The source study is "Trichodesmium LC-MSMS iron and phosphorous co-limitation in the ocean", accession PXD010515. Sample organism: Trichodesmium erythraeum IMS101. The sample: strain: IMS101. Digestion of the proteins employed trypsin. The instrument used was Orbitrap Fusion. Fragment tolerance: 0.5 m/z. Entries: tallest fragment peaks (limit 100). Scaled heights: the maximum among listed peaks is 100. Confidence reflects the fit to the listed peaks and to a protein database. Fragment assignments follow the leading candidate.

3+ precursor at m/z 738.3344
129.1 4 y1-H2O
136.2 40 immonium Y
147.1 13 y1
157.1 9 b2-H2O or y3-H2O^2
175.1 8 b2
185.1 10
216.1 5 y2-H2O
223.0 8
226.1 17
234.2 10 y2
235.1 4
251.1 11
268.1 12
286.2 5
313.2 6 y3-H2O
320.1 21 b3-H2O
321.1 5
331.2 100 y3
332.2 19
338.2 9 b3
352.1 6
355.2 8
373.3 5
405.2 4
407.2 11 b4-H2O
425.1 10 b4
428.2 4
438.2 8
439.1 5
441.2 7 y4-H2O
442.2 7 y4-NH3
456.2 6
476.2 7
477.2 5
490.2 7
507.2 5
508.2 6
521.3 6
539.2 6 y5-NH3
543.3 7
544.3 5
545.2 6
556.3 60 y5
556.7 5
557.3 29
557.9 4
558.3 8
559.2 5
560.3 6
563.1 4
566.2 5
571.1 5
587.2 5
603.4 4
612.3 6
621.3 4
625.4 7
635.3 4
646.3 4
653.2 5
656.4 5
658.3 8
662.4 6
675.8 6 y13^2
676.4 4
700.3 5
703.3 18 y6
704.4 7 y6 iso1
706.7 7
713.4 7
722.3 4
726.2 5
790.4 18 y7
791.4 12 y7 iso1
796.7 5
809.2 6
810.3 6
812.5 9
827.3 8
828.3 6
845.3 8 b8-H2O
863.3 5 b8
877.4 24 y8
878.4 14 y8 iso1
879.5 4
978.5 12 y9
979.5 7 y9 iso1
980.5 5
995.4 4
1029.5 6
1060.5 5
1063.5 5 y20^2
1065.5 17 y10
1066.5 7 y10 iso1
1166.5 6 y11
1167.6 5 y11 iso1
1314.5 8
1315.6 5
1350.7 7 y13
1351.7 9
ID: SSYSSSYTPSTSTSSFPQPSK
Est. probability: 99%
Formula: C95H141N23O38
Precursor error: +0.3 ppm
Explained intensity: 54%
Backbone bonds with an ion: 15 of 20
From protein: Uncharacterized protein (Tery_4773, Q10VJ8)
Residues: 80-100